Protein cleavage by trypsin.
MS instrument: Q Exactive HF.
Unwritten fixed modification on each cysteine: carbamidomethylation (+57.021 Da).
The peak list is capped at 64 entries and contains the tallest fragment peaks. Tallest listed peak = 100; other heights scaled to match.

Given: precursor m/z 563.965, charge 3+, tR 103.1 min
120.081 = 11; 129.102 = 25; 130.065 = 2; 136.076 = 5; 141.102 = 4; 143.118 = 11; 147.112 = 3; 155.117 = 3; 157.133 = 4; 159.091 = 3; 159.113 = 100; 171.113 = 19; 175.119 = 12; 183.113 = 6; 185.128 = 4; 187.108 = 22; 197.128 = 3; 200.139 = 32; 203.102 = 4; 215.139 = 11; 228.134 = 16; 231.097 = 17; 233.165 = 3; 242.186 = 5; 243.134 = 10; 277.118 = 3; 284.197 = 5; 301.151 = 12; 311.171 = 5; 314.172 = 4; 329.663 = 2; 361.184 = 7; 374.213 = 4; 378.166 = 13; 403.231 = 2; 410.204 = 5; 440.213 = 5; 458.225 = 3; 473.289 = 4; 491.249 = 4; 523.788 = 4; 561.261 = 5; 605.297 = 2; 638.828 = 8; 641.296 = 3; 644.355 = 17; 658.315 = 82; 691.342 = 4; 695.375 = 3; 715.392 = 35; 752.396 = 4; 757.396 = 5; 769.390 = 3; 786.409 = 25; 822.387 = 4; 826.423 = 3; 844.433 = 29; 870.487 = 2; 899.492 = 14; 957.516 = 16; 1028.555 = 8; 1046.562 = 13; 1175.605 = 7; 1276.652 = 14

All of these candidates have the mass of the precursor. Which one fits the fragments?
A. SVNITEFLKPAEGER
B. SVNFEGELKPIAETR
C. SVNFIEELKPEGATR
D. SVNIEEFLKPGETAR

A fits best.

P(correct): 0.99
Peak annotations: 159.113 -> a2 | 658.315 -> y6 | 200.139 -> int. NI-CO | 786.409 -> y7 | 187.108 -> b2 | 231.097 -> int. TE | 228.134 -> int. NI | 899.492 -> y8 | 1276.652 -> y11 | 378.166 -> int. TEF | 1046.562 -> y9 | 301.151 -> b3 | 175.119 -> y1 | 120.081 -> imm(F) | 215.139 -> int. IT | 1028.555 -> y9-H2O | 638.828 -> y11++ | 1175.605 -> y10 | 361.184 -> y3 | 242.186 -> int. LK | 561.261 -> y5 | 752.396 -> y13++ | 203.102 -> int. TE-CO | 491.249 -> int. ITEF | 523.788 -> y9++ | 695.375 -> y12++ | 277.118 -> int. EF | 458.225 -> int. NITE | 197.128 -> int. IT-H2O | 769.390 -> y7-NH3 | 329.663 -> y6++